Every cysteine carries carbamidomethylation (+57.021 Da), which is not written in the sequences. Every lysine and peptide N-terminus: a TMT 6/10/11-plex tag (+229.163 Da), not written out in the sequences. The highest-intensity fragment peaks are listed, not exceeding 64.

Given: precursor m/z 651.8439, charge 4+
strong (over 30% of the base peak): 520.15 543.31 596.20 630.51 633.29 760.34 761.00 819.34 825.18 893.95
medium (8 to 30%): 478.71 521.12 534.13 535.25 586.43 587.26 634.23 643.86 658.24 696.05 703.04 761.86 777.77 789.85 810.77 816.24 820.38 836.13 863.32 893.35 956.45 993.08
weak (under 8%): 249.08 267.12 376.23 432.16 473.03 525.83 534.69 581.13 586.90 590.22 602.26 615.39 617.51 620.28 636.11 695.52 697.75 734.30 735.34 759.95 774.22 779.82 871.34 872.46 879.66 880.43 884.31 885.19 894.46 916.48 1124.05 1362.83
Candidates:
* QYVNEALKDEHWICGQR (0.99)
PTMs: only the fixed ones
Precursor error: +5.5 ppm
Explained intensity: 63%
Bonds covered: 13 of 16
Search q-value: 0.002
Protein: Glutathione S-transferase GstA (gstA, P0A9D3)
Residues: 134-150
Termini: one end was not made by the enzyme
Peak assignments:
760.34 → b9++
825.18 → b10++
596.20 → b11+++
819.34 → y6
543.31 → y8++
633.29 → y5
893.95 → b11++
520.15 → y4
810.77 → b16+++
836.13 → y11++
658.24 → b12+++
863.32 → b5
534.13 → y8-H2O++
478.71 → y7++
993.08 → y14++
820.38 → y6 M+1
703.04 → b8++
956.45 → y7
634.23 → y5 M+1
779.82 → y10++
620.28 → b3
1124.05 → y16++
734.30 → b4
871.34 → y12++
602.26 → b3-H2O
916.48 → b6-H2O

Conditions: Sample: Escherichia coli. DH5-alpha E. coli grown in LB, lysed, trypsin-digested, TMT-labelled and multiplexed with varying carrier proteome and BSA; analysed on Orbitrap Fusion by data-dependent MS2 or SPS-MS3 with real-time search. For digestion, trypsin was used. Recorded with CID fragmentation (instrument: Orbitrap Fusion). Fragment m/z values are accurate only to about 0.5.